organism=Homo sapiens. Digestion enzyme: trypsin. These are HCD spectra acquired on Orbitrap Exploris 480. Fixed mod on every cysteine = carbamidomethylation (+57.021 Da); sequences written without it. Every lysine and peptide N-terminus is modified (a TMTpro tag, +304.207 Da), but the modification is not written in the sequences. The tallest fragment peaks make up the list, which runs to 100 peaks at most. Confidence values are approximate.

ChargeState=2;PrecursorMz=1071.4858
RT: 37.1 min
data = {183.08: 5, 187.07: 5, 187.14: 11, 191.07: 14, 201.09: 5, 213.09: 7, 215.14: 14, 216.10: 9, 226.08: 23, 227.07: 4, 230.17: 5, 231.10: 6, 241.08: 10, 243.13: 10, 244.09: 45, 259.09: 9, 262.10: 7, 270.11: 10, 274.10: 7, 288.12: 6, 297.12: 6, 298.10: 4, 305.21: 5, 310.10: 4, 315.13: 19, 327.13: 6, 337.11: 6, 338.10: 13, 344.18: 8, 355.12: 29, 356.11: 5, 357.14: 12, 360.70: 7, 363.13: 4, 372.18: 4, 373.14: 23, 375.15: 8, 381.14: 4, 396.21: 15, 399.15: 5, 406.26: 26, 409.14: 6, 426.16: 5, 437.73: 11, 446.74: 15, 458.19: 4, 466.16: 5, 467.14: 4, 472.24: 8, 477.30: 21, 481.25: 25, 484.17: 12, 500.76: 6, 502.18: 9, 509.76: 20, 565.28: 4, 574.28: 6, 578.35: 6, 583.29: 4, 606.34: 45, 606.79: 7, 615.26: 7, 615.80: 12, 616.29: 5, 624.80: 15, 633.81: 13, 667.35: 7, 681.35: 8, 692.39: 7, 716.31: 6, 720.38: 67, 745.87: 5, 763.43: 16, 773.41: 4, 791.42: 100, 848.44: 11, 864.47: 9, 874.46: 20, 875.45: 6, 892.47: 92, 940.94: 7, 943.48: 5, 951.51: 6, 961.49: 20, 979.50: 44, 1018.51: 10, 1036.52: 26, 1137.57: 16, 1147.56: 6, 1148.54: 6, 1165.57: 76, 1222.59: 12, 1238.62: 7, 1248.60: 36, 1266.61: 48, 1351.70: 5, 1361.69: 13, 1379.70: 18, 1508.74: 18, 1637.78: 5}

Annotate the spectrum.
183.08,internal AE-H2O
187.07,internal GE
187.14,internal TL-CO
191.07,y2
201.09,internal AE
213.09,internal ET-H2O
215.14,internal TL
231.10,internal ET
241.08,internal EE-H2O
243.13,internal LE
244.09,y3-H2O
259.09,internal EE
262.10,y3
270.11,internal GET-H2O
274.10,internal SGE
288.12,internal GET
297.12,internal AEN-H2O
305.21,tag ion
315.13,internal AEN
344.18,internal ETL
372.18,internal LEE
373.14,y4-H2O
375.15,internal TSGE
406.26,b1
477.30,b2
502.18,internal EENE
578.35,a3
606.34,b3
692.39,a4
720.38,b4
763.43,a5
773.41,b5-H2O
791.42,b5
864.47,a6
874.46,b6-H2O
875.45,b6-NH3
892.47,b6
951.51,a7
961.49,b7-H2O
979.50,b7
1018.51,b8-H2O
1036.52,b8
1137.57,a9
1147.56,b9-H2O
1148.54,b9-NH3
1165.57,b9
1238.62,a10
1248.60,b10-H2O
1266.61,b10
1351.70,a11
1361.69,b11-H2O
1379.70,b11
1508.74,b12
1637.78,b13

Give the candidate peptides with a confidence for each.
TAENATSGETLEENEAGD, 99%

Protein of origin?
Proliferation-associated protein 2G4 (PA2G4, Q9UQ80), residues 377 to 394.

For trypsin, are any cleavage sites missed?
No, none.